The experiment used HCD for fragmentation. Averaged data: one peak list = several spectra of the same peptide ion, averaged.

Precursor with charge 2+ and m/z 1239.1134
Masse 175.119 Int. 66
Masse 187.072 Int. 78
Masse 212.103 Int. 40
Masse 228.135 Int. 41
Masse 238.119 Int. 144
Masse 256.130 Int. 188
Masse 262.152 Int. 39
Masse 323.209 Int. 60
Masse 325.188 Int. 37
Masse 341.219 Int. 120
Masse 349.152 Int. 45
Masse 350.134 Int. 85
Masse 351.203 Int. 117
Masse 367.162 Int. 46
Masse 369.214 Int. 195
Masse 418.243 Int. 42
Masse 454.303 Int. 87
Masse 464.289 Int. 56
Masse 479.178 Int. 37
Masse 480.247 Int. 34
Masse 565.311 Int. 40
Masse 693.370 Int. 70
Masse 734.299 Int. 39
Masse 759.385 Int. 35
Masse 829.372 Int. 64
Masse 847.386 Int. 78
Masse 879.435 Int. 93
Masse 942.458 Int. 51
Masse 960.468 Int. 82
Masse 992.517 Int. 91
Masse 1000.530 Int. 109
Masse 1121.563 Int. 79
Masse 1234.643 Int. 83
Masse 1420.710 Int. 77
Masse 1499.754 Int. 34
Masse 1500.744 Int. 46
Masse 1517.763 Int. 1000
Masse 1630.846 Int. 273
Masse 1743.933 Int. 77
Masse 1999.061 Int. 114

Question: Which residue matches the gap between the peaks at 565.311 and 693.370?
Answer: The gap comes to 128.059. The residue that fits is glutamine (Q), residue mass 128.059.

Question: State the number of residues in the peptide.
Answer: 23 residues.

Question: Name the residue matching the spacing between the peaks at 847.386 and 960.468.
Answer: Peak-to-peak difference 113.082; matches leucine or isoleucine (L/I), residue mass 113.084.

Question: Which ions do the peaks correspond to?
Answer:
- y1, 175.12
- y2, 262.15
- y4, 418.24
- y5, 565.31
- y6, 693.37
- y8, 879.44
- y9, 992.52
- y10, 1121.56
- y11, 1234.64
- y13, 1420.71
- y14, 1517.76
- y14^2+, 759.39
- y15, 1630.85
- y16, 1743.93
- y19, 1999.06
- b2, 187.07
- b3, 350.13
- b4, 479.18
- b7, 734.30
- b8, 847.39
- b9, 960.47
- y14-H2O, 1499.75
- y14-NH3, 1500.74
- b8-H2O, 829.37
- b9-H2O, 942.46
- internal PGT-H2O, 238.12
- internal PGT, 256.13
- internal PGTI, 369.21

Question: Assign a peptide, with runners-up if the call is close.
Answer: GEYEPGTILPGEIELGEQFGVSR (confidence 99%)

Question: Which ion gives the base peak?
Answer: m/z: 1517.763 | Ion: y14 | Description: the last 14 residues (PGEIELGEQFGVSR), charge 1+